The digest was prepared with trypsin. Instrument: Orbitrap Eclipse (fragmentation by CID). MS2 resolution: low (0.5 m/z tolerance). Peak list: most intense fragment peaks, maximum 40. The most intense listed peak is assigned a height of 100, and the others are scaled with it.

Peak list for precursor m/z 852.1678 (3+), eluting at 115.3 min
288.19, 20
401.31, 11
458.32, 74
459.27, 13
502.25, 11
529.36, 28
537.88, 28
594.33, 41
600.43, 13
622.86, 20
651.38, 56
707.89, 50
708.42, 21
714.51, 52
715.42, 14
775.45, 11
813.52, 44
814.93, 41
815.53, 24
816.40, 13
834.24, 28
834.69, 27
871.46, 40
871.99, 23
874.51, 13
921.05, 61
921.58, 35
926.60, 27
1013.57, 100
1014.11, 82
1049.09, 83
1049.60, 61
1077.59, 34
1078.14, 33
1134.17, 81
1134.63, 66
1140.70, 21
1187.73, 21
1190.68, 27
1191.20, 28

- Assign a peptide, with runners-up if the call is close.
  {"[+304.2071]-AGVATAVEALGGLDVLVNAAGILR": "99%"}

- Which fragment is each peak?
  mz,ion
1013.57,b19(2+)
1049.09,b20(2+)
1134.17,b22(2+)
458.32,y4
921.05,b17(2+)
651.38,b12(2+)
714.51,y7
707.89,b13(2+)
813.52,y8
814.93,b15(2+)
871.46,b16(2+)
1077.59,b21(2+)
537.88,b9(2+)
529.36,y5
926.60,y9
1190.68,b23(2+)
1140.70,y11
1187.73,b10
288.19,y2
622.86,b11(2+)
715.42,y7 isotope
459.27,y4 isotope
600.43,y6
874.51,b7
401.31,y3
775.45,b6

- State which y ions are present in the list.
  y2, y3, y4, y5, y6, y7, y8, y9 and y11.

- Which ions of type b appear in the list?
  b6, b7, b9, b10, b11, b12, b13, b15, b16, b17, b19, b20, b21, b22 and b23.

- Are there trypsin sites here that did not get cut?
  Count: 0.

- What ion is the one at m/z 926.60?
  m/z: 926.60 | Ion: y9 | Description: the last 9 residues (LVNAAGILR), charge 1+